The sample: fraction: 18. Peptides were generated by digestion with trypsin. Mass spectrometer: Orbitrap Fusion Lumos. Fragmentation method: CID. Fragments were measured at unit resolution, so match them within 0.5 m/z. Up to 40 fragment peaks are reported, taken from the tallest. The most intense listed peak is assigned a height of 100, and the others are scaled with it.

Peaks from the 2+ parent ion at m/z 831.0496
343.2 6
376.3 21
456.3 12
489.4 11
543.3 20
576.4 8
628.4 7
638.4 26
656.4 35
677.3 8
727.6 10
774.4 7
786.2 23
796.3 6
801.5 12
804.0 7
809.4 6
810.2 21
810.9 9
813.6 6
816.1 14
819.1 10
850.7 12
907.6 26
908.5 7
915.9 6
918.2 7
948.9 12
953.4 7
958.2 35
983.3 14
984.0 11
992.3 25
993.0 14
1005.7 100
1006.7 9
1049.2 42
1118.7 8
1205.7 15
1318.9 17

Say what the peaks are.
1005.7 -> y9; 656.4 -> b4; 638.4 -> b4-18; 543.3 -> b3; 1318.9 -> y12; 1205.7 -> y11; 456.3 -> b2; 850.7 -> b6; 1006.7 -> y9 iso1; 1118.7 -> y10; 628.4 -> a4; 343.2 -> b1

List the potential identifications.
[+229.1629]-LLSLPPLPVITLR
Confidence: very strong, 99%

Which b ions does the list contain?
b1, b2, b3, b4 and b6.